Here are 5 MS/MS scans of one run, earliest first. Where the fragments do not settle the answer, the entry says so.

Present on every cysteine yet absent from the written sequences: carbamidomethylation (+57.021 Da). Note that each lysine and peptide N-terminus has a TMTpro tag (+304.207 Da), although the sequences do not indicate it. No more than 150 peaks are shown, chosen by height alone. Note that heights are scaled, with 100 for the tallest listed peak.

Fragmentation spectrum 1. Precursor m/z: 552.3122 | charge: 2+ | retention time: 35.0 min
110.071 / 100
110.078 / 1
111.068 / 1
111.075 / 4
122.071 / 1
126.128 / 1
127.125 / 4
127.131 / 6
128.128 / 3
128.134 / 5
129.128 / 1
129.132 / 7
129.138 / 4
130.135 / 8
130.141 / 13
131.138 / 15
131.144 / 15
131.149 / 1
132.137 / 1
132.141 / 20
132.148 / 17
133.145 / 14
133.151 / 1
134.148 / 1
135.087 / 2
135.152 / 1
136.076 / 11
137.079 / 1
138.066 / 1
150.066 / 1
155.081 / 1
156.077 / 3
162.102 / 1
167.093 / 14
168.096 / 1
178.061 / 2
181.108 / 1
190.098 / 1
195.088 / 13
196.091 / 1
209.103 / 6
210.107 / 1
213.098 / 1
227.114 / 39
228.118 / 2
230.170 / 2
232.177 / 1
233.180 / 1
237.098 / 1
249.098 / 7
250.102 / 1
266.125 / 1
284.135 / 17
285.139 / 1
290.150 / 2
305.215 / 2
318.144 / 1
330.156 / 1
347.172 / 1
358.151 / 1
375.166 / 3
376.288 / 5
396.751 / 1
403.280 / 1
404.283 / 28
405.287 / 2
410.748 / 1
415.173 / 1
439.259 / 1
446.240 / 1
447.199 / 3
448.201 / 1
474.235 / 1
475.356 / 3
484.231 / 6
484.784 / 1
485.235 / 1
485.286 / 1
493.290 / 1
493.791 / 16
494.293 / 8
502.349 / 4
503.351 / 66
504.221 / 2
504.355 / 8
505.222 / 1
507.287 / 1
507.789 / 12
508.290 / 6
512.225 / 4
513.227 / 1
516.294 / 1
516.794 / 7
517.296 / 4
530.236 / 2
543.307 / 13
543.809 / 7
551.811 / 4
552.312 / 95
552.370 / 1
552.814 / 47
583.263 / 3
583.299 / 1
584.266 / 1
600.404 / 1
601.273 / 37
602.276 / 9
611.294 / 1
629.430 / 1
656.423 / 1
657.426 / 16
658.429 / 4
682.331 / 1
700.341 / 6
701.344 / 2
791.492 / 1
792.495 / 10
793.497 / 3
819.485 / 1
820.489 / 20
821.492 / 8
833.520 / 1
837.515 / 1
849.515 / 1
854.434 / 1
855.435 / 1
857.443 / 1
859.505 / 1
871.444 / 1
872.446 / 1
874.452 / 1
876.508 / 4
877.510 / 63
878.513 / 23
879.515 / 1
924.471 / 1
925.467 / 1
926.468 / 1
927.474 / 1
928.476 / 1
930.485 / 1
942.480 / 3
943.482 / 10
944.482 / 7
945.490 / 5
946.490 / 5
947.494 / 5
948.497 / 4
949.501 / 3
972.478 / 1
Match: VVPGYGHA [99%]
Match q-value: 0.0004
Termini: one end was not made by the enzyme
Fragment matches: immonium H = 110.071 | immonium H+i = 111.075 | reporter = 126.128 | reporter = 127.125 | reporter = 127.131 | reporter = 128.128 | reporter = 128.134 | reporter = 129.128 | reporter = 129.132 | reporter = 129.138 | reporter = 130.135 | reporter = 130.141 | reporter = 131.138 | reporter = 131.144 | reporter = 131.149 | reporter = 132.137 | reporter = 132.141 | reporter = 132.148 | reporter = 133.145 | reporter = 133.151 | reporter = 134.148 | reporter = 135.152 | immonium Y = 136.076 | immonium Y+i = 137.079 | int PG = 155.081 | int GH-CO = 167.093 | int GH-CO+i = 168.096 | int GH = 195.088 | int GH+i = 196.091 | y2-H2O = 209.103 | y2-H2O+i = 210.107 | y2 = 227.114 | y2+i = 228.118 | y3-H2O = 266.125 | y3 = 284.135 | y3+i = 285.139 | tag ion = 305.215 | int PGY = 318.144 | int YGH = 358.151 | int PGYG = 375.166 | a1 = 376.288 | b1 = 404.283 | b1+i = 405.287 | int GYGH = 415.173 | y4 = 447.199 | y4+i = 448.201 | a2 = 475.356 | b2 = 503.351 | y5 = 504.221 | b2+i = 504.355 | y5+i = 505.222 | b7²⁺ = 507.789 | b7²⁺+i = 508.290 | int PGYGH = 512.225 | int PGYGH+i = 513.227 | precursor-H2O²⁺ = 543.307 | precursor-H2O²⁺+i = 543.809 | precursor²⁺ = 552.312 | precursor²⁺+i = 552.814 | b3 = 600.404 | y6 = 601.273 | y6+i = 602.276 | a4 = 629.430 | b4 = 657.426 | b4+i = 658.429 | y7 = 700.341 | y7+i = 701.344 | a5 = 792.495 | a5+i = 793.497 | b5 = 820.489 | b5+i = 821.492 | a6 = 849.515 | b6-H2O = 859.505 | b6 = 877.510 | b6+i = 878.513 | b6+2i = 879.515

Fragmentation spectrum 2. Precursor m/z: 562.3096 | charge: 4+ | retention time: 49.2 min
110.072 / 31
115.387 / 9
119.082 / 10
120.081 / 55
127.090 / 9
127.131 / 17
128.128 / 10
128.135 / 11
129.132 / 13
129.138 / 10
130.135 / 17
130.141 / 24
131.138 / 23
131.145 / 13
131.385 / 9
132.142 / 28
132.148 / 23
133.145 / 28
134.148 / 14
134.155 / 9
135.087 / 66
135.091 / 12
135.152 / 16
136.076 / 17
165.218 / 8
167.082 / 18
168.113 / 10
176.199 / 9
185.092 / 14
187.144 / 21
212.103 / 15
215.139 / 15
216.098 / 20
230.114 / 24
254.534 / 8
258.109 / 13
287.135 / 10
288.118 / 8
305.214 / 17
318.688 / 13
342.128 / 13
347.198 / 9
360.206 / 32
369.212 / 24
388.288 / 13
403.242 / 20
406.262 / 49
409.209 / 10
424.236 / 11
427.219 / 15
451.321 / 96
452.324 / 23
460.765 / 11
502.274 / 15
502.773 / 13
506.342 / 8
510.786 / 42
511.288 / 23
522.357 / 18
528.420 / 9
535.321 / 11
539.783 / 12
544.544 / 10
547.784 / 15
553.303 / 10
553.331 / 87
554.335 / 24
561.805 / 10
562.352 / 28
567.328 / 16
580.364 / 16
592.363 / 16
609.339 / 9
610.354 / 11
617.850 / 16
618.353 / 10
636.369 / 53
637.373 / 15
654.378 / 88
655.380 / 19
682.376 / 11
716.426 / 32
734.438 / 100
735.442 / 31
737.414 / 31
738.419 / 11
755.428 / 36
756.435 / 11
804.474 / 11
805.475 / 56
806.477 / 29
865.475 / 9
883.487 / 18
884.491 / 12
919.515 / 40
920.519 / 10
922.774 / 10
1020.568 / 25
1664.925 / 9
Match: TFTTQETITNAET[Dehydrated]AK [60%] / TFTTQETITNAE[Dehydrated]TAK [30%]
Fragment matches (top candidate): immonium F = 120.081 | reporter = 127.131 | reporter = 128.128 | reporter = 128.135 | reporter = 129.132 | reporter = 129.138 | reporter = 130.135 | reporter = 130.141 | reporter = 131.138 | reporter = 131.145 | reporter = 132.142 | reporter = 132.148 | reporter = 133.145 | reporter = 134.148 | reporter = 134.155 | reporter = 135.152 | int TI-CO = 187.144 | int TQ-H2O = 212.103 | int TI = 215.139 | int TN = 216.098 | int TQ = 230.114 | int QE = 258.109 | int TNA = 287.135 | tag ion = 305.214 | y5²⁺ = 403.242 | b1 = 406.262 | y1 = 451.321 | y1+i = 452.324 | y7-NH3²⁺ = 502.274 | y7-NH3²⁺+i = 502.773 | y7²⁺ = 510.786 | y7²⁺+i = 511.288 | y2 = 522.357 | b2-H2O = 535.321 | b2 = 553.331 | b2+i = 554.335 | y8²⁺ = 567.328 | y9-NH3²⁺ = 609.339 | y9²⁺ = 617.850 | y9²⁺+i = 618.353 | b3-H2O = 636.369 | b3-H2O+i = 637.373 | b3 = 654.378 | b3+i = 655.380 | y10²⁺ = 682.376 | y4-H2O = 716.426 | y4 = 734.438 | y4+i = 735.442 | b4-H2O = 737.414 | b4-H2O+i = 738.419 | b4 = 755.428 | b4+i = 756.435 | y5 = 805.475 | y5+i = 806.477 | b5-H2O = 865.475 | b5 = 883.487 | b5+i = 884.491 | y6 = 919.515 | y6+i = 920.519 | y7 = 1020.568

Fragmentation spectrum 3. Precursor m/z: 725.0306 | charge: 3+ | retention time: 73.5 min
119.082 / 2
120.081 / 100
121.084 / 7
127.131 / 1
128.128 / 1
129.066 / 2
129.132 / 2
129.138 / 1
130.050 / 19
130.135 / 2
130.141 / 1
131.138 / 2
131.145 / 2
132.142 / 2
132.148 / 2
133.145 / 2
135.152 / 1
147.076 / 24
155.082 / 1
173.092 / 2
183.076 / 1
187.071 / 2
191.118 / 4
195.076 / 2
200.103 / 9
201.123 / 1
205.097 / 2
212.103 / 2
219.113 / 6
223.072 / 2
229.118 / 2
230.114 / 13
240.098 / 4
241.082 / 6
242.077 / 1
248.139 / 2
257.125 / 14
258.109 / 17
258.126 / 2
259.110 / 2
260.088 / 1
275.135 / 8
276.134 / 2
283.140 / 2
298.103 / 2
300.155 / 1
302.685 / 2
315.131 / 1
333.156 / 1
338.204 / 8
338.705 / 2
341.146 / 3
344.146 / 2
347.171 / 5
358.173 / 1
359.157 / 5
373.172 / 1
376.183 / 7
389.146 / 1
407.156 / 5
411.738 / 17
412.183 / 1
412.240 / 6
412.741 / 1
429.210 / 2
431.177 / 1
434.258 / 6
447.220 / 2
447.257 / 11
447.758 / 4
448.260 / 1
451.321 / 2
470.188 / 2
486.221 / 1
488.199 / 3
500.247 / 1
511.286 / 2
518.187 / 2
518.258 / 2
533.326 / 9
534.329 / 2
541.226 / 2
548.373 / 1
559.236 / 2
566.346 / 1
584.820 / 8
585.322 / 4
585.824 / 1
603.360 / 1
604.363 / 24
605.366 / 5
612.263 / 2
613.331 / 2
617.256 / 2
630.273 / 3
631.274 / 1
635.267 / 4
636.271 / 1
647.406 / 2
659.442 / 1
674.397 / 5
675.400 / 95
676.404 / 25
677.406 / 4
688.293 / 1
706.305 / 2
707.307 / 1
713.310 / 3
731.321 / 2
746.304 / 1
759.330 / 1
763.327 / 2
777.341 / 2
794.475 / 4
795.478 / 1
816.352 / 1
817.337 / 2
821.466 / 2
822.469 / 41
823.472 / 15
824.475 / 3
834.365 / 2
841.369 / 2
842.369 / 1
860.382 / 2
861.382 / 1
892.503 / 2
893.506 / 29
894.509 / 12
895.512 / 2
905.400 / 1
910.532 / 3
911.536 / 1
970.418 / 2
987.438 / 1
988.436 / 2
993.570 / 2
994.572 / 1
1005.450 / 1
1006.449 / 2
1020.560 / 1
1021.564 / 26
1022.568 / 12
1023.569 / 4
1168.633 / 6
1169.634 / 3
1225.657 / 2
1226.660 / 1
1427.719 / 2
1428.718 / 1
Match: EVAAFAQFGSDLDAATQQ [99%]
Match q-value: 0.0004
Source protein: ATP synthase F(1) complex subunit alpha, mitochondrial (Atp5f1a, Q03265)
Taxon: Mus musculus
Termini: one end was not made by the enzyme
Fragment matches: immonium F = 120.081 | immonium F+i = 121.084 | reporter = 127.131 | reporter = 128.128 | y1-H2O = 129.066 | reporter = 129.132 | reporter = 129.138 | reporter = 130.135 | reporter = 130.141 | reporter = 131.138 | reporter = 131.145 | reporter = 132.142 | reporter = 132.148 | reporter = 133.145 | reporter = 135.152 | y1 = 147.076 | int AT-H2O = 155.082 | int AT = 173.092 | int DA = 187.071 | int AF-CO = 191.118 | int AQ = 200.103 | int DL-CO = 201.123 | int FG = 205.097 | int TQ-H2O = 212.103 | int AF = 219.113 | int DL = 229.118 | int TQ = 230.114 | int GSD-H2O = 242.077 | int QF-CO = 248.139 | y2-H2O = 257.125 | y2-NH3 = 258.109 | y2-H2O+i = 258.126 | y2-NH3+i = 259.110 | int GSD = 260.088 | y2 = 275.135 | int QF = 276.134 | int LDA = 300.155 | int QFG = 333.156 | int DLD = 344.146 | int FAQ = 347.171 | y3-H2O = 358.173 | y3-NH3 = 359.157 | int GSDL = 373.172 | y3 = 376.183 | int FGSD = 407.156 | y4-H2O = 429.210 | int SDLD = 431.177 | b1 = 434.258 | y4 = 447.220 | y5-H2O = 500.247 | y5 = 518.258 | b2 = 533.326 | b2+i = 534.329 | b3 = 604.363 | b3+i = 605.366 | a4 = 647.406 | b4 = 675.400 | b4+i = 676.404 | b4+2i = 677.406 | a5 = 794.475 | a5+i = 795.478 | b5 = 822.469 | b5+i = 823.472 | b5+2i = 824.475 | b6 = 893.506 | b6+i = 894.509 | b6+2i = 895.512 | y10-H2O = 987.438 | a7 = 993.570 | a7+i = 994.572 | y10 = 1005.450 | y10+i = 1006.449 | b7 = 1021.564 | b7+i = 1022.568 | b7+2i = 1023.569 | b8 = 1168.633 | b8+i = 1169.634 | b9 = 1225.657 | b9+i = 1226.660 | b11 = 1427.719 | b11+i = 1428.718

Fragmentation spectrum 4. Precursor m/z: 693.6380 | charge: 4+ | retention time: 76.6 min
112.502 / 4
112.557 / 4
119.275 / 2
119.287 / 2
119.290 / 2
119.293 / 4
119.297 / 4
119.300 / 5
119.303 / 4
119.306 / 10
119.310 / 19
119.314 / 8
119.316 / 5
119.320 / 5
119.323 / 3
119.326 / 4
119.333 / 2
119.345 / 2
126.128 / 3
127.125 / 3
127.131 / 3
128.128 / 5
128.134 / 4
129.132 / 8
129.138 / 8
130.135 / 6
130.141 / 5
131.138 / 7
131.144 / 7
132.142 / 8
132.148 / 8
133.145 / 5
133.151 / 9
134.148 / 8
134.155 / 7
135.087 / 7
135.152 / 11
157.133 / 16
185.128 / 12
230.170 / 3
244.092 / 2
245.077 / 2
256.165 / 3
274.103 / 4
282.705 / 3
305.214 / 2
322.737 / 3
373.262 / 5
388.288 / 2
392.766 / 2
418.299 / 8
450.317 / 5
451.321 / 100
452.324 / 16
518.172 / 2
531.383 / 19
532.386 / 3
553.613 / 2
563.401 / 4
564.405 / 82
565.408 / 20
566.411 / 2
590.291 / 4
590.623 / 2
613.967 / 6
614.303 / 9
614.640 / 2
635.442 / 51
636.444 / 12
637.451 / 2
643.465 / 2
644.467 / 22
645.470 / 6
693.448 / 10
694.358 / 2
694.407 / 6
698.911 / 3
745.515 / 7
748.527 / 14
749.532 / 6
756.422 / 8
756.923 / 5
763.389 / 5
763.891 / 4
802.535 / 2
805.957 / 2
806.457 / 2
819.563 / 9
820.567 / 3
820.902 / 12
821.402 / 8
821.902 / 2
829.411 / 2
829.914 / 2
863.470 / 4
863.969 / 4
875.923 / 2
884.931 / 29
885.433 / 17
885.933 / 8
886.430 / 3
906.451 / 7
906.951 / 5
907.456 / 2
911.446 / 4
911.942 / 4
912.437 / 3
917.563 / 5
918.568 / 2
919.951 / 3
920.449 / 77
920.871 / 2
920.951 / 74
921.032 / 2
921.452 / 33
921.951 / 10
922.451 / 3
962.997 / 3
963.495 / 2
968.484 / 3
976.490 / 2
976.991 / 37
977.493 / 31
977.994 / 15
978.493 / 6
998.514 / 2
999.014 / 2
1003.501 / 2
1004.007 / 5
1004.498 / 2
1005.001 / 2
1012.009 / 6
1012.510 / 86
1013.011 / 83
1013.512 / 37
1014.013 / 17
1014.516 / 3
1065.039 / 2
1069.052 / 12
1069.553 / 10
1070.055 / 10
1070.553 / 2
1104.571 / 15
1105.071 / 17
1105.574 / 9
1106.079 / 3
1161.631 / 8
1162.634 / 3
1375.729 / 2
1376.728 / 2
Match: IIITGDEDVDQDQALALAIK with a sodium ion in place of a proton (+21.982 Da); the site is not settled [90%]
Source protein: Band 4.1-like protein 1 (Epb41l1, Q9Z2H5)
Taxon: Mus musculus
Fragment matches: reporter = 126.128 | reporter = 127.125 | reporter = 127.131 | reporter = 128.128 | reporter = 128.134 | reporter = 129.132 | reporter = 129.138 | reporter = 130.135 | reporter = 130.141 | reporter = 131.138 | reporter = 131.144 | reporter = 132.142 | reporter = 132.148 | reporter = 133.145 | reporter = 133.151 | reporter = 134.148 | reporter = 134.155 | reporter = 135.152 | int AL-CO = 157.133 | int AL = 185.128 | int DQ = 244.092 | int DE = 245.077 | int ALA = 256.165 | int TGD = 274.103 | y2²⁺ = 282.705 | tag ion = 305.214 | b1 = 418.299 | y1 = 451.321 | y1+i = 452.324 | b2 = 531.383 | b2+i = 532.386 | y2 = 564.405 | y2+i = 565.408 | y2+2i = 566.411 | y3 = 635.442 | y3+i = 636.444 | y3+2i = 637.451 | b3 = 644.467 | b3+i = 645.470 | y10²⁺ = 698.911 | b4 = 745.515 | y4 = 748.527 | y4+i = 749.532 | y11²⁺ = 756.422 | y11²⁺+i = 756.923 | b5 = 802.535 | y12²⁺ = 805.957 | y12²⁺+i = 806.457 | y5 = 819.563 | y5+i = 820.567 | y13²⁺ = 863.470 | y13²⁺+i = 863.969 | b6 = 917.563 | b6+i = 918.568 | y15-NH3²⁺ = 976.991 | y15-NH3²⁺+i = 977.493 | y15-NH3²⁺+2i = 977.994 | y15-NH3²⁺+3i = 978.493 | b8 = 1161.631 | b8+i = 1162.634 | b10 = 1375.729 | b10+i = 1376.728

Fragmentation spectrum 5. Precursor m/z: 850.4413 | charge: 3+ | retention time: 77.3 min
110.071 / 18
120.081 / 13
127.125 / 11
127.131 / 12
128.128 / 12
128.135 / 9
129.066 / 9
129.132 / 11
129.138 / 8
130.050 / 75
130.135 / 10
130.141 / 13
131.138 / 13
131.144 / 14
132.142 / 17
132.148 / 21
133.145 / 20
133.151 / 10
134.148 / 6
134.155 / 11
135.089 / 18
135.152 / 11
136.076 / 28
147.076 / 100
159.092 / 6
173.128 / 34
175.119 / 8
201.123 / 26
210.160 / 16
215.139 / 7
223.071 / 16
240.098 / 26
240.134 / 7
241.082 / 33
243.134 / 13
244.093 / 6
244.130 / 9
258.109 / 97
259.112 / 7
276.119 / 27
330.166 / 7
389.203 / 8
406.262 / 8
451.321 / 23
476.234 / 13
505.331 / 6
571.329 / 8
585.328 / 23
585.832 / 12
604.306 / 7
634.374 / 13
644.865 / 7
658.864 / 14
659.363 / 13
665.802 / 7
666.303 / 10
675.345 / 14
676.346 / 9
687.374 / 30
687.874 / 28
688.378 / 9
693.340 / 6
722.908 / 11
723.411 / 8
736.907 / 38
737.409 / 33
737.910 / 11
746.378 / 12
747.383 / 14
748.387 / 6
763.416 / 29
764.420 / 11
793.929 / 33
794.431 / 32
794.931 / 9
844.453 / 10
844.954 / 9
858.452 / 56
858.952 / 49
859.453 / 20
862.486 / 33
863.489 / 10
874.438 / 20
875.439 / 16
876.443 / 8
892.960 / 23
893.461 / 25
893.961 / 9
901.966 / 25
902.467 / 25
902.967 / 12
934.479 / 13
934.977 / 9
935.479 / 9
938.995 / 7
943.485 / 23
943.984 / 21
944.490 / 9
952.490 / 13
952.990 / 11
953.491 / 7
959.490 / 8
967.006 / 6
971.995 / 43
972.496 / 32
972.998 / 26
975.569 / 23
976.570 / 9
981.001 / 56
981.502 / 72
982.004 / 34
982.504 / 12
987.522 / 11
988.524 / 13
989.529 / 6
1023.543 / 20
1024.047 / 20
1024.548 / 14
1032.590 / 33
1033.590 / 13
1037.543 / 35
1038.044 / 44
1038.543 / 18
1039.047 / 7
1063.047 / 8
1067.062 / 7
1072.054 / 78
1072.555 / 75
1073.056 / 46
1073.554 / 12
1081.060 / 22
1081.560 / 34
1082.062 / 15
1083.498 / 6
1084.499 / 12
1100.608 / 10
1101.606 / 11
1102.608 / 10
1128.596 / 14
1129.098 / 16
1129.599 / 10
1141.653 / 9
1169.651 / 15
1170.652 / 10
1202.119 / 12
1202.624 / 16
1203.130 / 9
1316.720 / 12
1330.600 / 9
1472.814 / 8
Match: TVEEVLGHFGVNESTGLSLEQ [99%]
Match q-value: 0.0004
Source protein: Sarcoplasmic/endoplasmic reticulum calcium ATPase 2 (Atp2a2, O55143)
Taxon: Mus musculus
Termini: one end was not made by the enzyme
Fragment matches: immonium H = 110.071 | immonium F = 120.081 | reporter = 127.125 | reporter = 127.131 | reporter = 128.128 | reporter = 128.135 | y1-H2O = 129.066 | reporter = 129.132 | reporter = 129.138 | reporter = 130.135 | reporter = 130.141 | reporter = 131.138 | reporter = 131.144 | reporter = 132.142 | reporter = 132.148 | reporter = 133.145 | reporter = 133.151 | reporter = 134.148 | reporter = 134.155 | reporter = 135.152 | y1 = 147.076 | int LS-CO = 173.128 | int LS = 201.123 | int LE-CO = 215.139 | int LE = 243.134 | int NE = 244.093 | y2-H2O = 258.109 | y2-H2O+i = 259.112 | y2 = 276.119 | int SLE = 330.166 | y3 = 389.203 | b1 = 406.262 | y4 = 476.234 | b2 = 505.331 | b8²⁺ = 585.328 | b8²⁺+i = 585.832 | b3 = 634.374 | b9²⁺ = 658.864 | b9²⁺+i = 659.363 | b10²⁺ = 687.374 | b10²⁺+i = 687.874 | b10²⁺+2i = 688.378 | b11²⁺ = 736.907 | b11²⁺+i = 737.409 | b11²⁺+2i = 737.910 | y7 = 747.383 | y7+i = 748.387 | b4 = 763.416 | b4+i = 764.420 | b12²⁺ = 793.929 | b12²⁺+i = 794.431 | b12²⁺+2i = 794.931 | b13²⁺ = 858.452 | b13²⁺+i = 858.952 | b13²⁺+2i = 859.453 | b5 = 862.486 | b5+i = 863.489 | b14-H2O²⁺ = 892.960 | b14-H2O²⁺+i = 893.461 | b14-H2O²⁺+2i = 893.961 | b14²⁺ = 901.966 | b14²⁺+i = 902.467 | b14²⁺+2i = 902.967 | b15-H2O²⁺ = 943.485 | b15-H2O²⁺+i = 943.984 | b15-H2O²⁺+2i = 944.490 | b15²⁺ = 952.490 | b15²⁺+i = 952.990 | b15²⁺+2i = 953.491 | b16-H2O²⁺ = 971.995 | b16-H2O²⁺+i = 972.496 | b16-H2O²⁺+2i = 972.998 | b6 = 975.569 | b6+i = 976.570 | b16²⁺ = 981.001 | b16²⁺+i = 981.502 | b16²⁺+2i = 982.004 | b16²⁺+3i = 982.504 | b7 = 1032.590 | b7+i = 1033.590 | b17²⁺ = 1037.543 | b17²⁺+i = 1038.044 | b17²⁺+2i = 1038.543 | b17²⁺+3i = 1039.047 | b18-H2O²⁺ = 1072.054 | b18-H2O²⁺+i = 1072.555 | b18-H2O²⁺+2i = 1073.056 | b18-H2O²⁺+3i = 1073.554 | b18²⁺ = 1081.060 | b18²⁺+i = 1081.560 | b18²⁺+2i = 1082.062 | b19-H2O²⁺ = 1128.596 | b19-H2O²⁺+i = 1129.098 | b19-H2O²⁺+2i = 1129.599 | a8 = 1141.653 | b8 = 1169.651 | b8+i = 1170.652 | b20²⁺ = 1202.119 | b20²⁺+i = 1202.624 | b20²⁺+2i = 1203.130 | b9 = 1316.720 | b11 = 1472.814

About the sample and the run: The sample comes from Mus musculus. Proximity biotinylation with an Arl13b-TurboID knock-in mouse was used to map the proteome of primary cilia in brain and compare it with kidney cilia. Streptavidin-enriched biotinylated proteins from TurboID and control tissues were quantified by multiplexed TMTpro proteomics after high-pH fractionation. Sample conditions: extract: streptavidin-enriched biotinylated proteins. Cleavage enzyme: trypsin. Precursors were fragmented using HCD.